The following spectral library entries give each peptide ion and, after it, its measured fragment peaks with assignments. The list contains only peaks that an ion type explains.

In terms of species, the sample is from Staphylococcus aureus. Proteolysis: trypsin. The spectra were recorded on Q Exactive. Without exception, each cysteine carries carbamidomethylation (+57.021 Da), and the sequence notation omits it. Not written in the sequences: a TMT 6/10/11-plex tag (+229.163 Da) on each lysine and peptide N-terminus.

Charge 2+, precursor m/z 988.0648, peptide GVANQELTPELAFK
-----
101.071=5 [immonium Q]
120.081=10 [immonium F]
227.102=7 [int(PE)]
230.170=92 [whole tag]
287.191=22 [b1]
340.186=6 [int(PEL)]
358.265=29 [a2]
376.275=65 [y1]
386.260=38 [b2]
411.223=5 [int(PELA)]
429.303=4 [a3]
457.297=24 [b3]
523.344=38 [y2]
571.339=28 [b4]
594.381=31 [y3]
671.403=10 [a5]
699.398=27 [b5]
707.465=24 [y4]
800.446=14 [a6]
811.417=4 [b6-NH3]
828.440=63 [b6]
913.531=9 [a7]
933.559=100 [y6]
941.523=43 [b7]
979.554=24 [parent-NH3++]
1014.578=9 [a8]
1024.560=7 [b8-H2O]
1034.608=25 [y7]
1042.573=55 [b8]
1147.692=17 [y8]
1268.666=13 [b10]
1276.735=10 [y9]
1381.751=10 [b11]
1404.796=5 [y10]
1452.789=9 [b12]
1518.833=6 [y11]
1589.867=7 [y12]
1599.848=4 [b13]
-----
ID confidence: 99%

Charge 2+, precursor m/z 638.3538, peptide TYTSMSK
-----
136.076=4 [immonium Y]
230.170=100 [whole tag]
303.223=14 [a1]
331.218=29 [b1]
376.276=28 [y1]
445.298=1 [y2-H2O]
463.308=24 [y2]
466.286=9 [a2]
476.270=3 [b2-H2O]
494.281=19 [b2]
567.335=5 [a3]
577.318=2 [b3-H2O]
594.348=16 [y3]
595.329=17 [b3]
629.349=14 [parent-H2O++]
654.368=3 [a4]
663.370=1 [y4-H2O]
664.350=5 [b4-H2O]
681.381=26 [y4]
682.361=19 [b4]
764.417=2 [y5-H2O]
782.427=26 [y5]
785.405=7 [a5]
795.389=4 [b5-H2O]
813.401=14 [b5]
872.440=3 [a6]
882.423=1 [b6-H2O]
900.432=9 [b6]
927.480=2 [y6-H2O]
945.491=30 [y6]
-----
ID confidence: 99%